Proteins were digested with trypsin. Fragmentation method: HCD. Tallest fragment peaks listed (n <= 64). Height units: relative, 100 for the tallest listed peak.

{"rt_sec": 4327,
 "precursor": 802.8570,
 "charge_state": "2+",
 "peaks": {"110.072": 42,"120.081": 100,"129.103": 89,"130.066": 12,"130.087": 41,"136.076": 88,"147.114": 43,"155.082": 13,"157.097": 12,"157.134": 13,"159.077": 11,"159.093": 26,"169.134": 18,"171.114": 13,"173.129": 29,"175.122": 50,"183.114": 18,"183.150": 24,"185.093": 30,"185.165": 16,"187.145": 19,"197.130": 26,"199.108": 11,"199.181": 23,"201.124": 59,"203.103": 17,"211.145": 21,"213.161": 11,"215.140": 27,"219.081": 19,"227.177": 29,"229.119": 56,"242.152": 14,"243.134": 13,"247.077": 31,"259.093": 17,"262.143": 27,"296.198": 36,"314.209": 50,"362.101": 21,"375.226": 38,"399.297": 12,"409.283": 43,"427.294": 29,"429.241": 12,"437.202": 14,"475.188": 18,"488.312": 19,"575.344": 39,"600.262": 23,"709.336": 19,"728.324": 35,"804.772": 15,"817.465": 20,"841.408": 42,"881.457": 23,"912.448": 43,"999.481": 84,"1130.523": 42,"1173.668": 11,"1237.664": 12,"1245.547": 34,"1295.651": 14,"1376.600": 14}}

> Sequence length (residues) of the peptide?
Length: 13 residues.

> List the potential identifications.
LDMDMSALQYMMR
Assignment confidence: 0.90

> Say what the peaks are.
136.08 [immonium Y], 175.12 [y1], 201.12 [a2], 229.12 [b2], 362.10 [int DMD], 437.20 [y3], 475.19 [b4], 600.26 [y4], 728.32 [y5], 841.41 [y6], 912.45 [y7], 999.48 [y8], 1130.52 [y9], 1245.55 [y10], 1376.60 [y11]

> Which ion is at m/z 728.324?
The ion observed at m/z 728.324 is y5. It represents the last 5 residues (QYMMR), charge 1+.

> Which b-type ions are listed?
b2 and b4.